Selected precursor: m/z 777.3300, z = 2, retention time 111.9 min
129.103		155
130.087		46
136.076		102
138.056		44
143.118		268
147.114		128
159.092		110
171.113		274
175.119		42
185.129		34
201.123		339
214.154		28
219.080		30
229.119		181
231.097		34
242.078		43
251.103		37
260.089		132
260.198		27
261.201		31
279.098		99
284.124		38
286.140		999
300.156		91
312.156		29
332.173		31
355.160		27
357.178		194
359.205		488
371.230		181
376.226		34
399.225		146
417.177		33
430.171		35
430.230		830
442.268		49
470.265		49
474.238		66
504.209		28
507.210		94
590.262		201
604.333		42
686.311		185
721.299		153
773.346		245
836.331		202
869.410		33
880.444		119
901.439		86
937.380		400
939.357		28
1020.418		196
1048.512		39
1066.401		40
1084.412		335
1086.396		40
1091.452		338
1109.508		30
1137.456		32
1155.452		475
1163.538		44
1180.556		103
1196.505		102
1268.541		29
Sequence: GLDIAM[+15.9949]TDMC[+57.0215]PGEK
Certainty: 0.90
Other contenders: none close
Mods: oxidation on M6 and carbamidomethylation on C10; Chemical formula: C62H104N16O24S3; Mass error: -7.5 ppm; Observed mass: 1552.645 Da; Order not shown by the fragments: G1-L2, P11-E13
What each peak is:
y1-H2O	129.103
y1-NH3	130.087
a2	143.118
y1	147.114
b2	171.113
IA internal	185.129
LD-CO internal	201.123
AM[+15.9949] internal	219.080
LD internal	229.119
PGE internal	284.124
b3	286.140
DIA internal	300.156
a4	371.230
b4	399.225
y4	430.230
a5	442.268
b5	470.265
y5	590.262
y6	721.299
y7	836.331
y8	937.380
y9-CH4SO	1020.418
y9-H2O	1066.401
y9	1084.412
y10-CH4SO	1091.452
y10	1155.452
y11	1268.541

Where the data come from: Organism: Homo sapiens. Protein digestion was performed with trypsin. Fragmentation type: HCD.